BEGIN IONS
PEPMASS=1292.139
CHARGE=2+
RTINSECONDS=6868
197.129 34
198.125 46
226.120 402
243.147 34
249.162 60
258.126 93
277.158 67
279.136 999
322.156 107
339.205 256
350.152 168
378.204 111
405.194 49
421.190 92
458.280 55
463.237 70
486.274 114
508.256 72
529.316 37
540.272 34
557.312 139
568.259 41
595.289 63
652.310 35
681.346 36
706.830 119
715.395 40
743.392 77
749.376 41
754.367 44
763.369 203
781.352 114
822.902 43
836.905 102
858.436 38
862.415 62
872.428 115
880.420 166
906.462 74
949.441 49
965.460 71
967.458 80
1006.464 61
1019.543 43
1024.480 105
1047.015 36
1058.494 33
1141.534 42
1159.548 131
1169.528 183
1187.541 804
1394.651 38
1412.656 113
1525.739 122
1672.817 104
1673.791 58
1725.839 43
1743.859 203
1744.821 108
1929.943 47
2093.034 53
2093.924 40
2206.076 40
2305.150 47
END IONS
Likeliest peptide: EALGHSGEVSGYPQLFAWYIVPY
Confidence: very strong, 99%
Could also be: -
Modified residues: none
Chemical formula: C124H171N27O34
Theoretical neutral mass: 2582.2482 Da
Bond coverage: 15 of 22
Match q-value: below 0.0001
Neutral mass: 2582.263 Da
Marked peaks: {"279.136": "y2+", "1187.541": "b12+", "226.120": "PQ internal", "339.205": "PQL internal", "763.369": "b15++", "1743.859": "b17+", "1169.528": "b12-H2O+", "350.152": "WY internal", "880.420": "b9+", "557.312": "PQLFA internal", "1159.548": "a12+", "1525.739": "b15+", "706.830": "b14++", "872.428": "b17++", "486.274": "PQLF internal", "781.352": "b8+", "1412.656": "b14+", "378.204": "y3+", "322.156": "WY-CO internal", "1024.480": "b11+", "1672.817": "b16+", "836.905": "b16++", "258.126": "AW internal", "421.190": "AWY internal", "967.458": "b10+", "743.392": "PQLFAW internal", "508.256": "b5+", "965.460": "b18++", "463.237": "WYI internal", "277.158": "YI internal", "595.289": "b6+", "862.415": "b9-H2O+", "1006.464": "b11-H2O+", "249.162": "YI-CO internal", "405.194": "FAW internal", "949.441": "b10-H2O+", "1929.943": "b18+", "2305.150": "b21+", "198.125": "PQ-CO internal", "754.367": "b15-H2O++", "1725.839": "b17-H2O+", "568.259": "FAWY internal", "2206.076": "b20+", "1394.651": "b14-H2O+", "652.310": "b7+", "197.129": "VP internal"}

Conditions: The sample originates from Bombyx mori. Experimental condition: material: whole animal; time: egg, freshly laid (white); stage: egg. Digestion enzyme: trypsin. Instrument: Orbitrap Exploris 480; fragmentation: HCD.